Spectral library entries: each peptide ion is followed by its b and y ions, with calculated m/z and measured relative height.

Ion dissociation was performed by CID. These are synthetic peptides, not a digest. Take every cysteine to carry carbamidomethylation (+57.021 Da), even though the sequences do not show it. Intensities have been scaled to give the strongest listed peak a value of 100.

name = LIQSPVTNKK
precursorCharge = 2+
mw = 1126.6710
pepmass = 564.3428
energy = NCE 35
#m/z,relative abundance,assignment
227.175,18,b2
275.208,2,y2
343.713,5,y6(2+)
355.234,18,b3
387.229,1,y7(2+)
389.251,5,y3
442.266,60,b4
451.259,55,y8(2+)
490.298,15,y4
491.290,3,b9(2+)
507.801,31,y9(2+)
539.319,2,b5
589.367,2,y5
638.387,3,b6
686.420,77,y6
739.435,2,b7
773.452,100,y7
853.478,2,b8
901.510,76,y8
981.573,6,b9
END

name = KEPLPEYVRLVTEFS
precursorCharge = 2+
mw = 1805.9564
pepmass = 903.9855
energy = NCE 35
#m/z,relative abundance,assignment
258.145,2,b2
468.282,15,b4
483.209,3,y4
557.301,1,y9(2+)
662.885,5,b11(2+)
670.348,23,y11(2+)
694.377,3,b6
695.361,2,y6
713.409,6,b12(2+)
726.890,1,y12(2+)
775.417,13,y13(2+)
777.930,16,b13(2+)
839.938,5,y14(2+)
851.462,50,y7
857.440,8,b7
950.531,8,y8
956.509,3,b8
1112.610,3,b9
1113.594,13,y9
1225.694,2,b10
1242.636,4,y10
1324.762,7,b11
1339.689,100,y11
1452.773,3,y12
1549.826,50,y13
1678.869,3,y14
END

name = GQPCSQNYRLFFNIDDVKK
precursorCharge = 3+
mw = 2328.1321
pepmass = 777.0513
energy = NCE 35
#m/z,relative abundance,assignment
676.314,4,b11(2+)
749.848,4,b12(2+)
920.925,2,b15(2+)
943.992,5,y15(2+)
978.525,4,y8
1024.007,4,y16(2+)
1072.533,100,y17(2+)
END

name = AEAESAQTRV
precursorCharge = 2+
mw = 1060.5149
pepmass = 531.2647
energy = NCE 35
#m/z,relative abundance,assignment
201.087,23,b2
272.124,10,b3
274.187,9,y2
375.235,16,y3
401.167,16,b4
431.225,14,y8(2+)
472.725,100,b9(2+)
488.199,6,b5
495.746,2,y9(2+)
503.294,19,y4
559.236,8,b6
574.331,12,y5
661.363,34,y6
687.294,7,b7
788.342,5,b8
790.405,15,y7
861.442,32,y8
944.443,2,b9
END

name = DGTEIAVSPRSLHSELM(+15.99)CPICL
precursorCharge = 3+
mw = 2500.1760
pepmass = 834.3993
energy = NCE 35
#m/z,relative abundance,assignment
274.103,4,b3
292.133,9,y2
403.146,2,b4
502.269,9,y4
516.230,8,b5
557.280,3,b11(2+)
587.267,5,b6
613.822,4,b12(2+)
638.280,4,y10(2+)
662.300,7,y5
682.352,4,b13(2+)
686.336,10,b7
725.868,9,b14(2+)
738.338,10,y12(2+)
773.368,11,b8
790.389,60,b15(2+)
809.335,5,y6
816.389,52,y13(2+)
846.931,2,b16(2+)
864.915,13,y14(2+)
870.420,4,b9
908.431,25,y15(2+)
920.449,17,b17(2+)
922.419,3,y7
957.965,26,y16(2+)
993.484,50,y17(2+)
1000.464,35,b18(2+)
1026.521,4,b10
1048.991,4,b19(2+)
1050.026,23,y18(2+)
1051.462,13,y8
1105.533,100,b20(2+)
1113.553,2,b11
1114.547,10,y19(2+)
1138.494,3,y9
1165.071,2,y20(2+)
1185.548,15,b21(2+)
1193.582,2,y21(2+)
1226.638,2,b12
1275.553,1,y10
END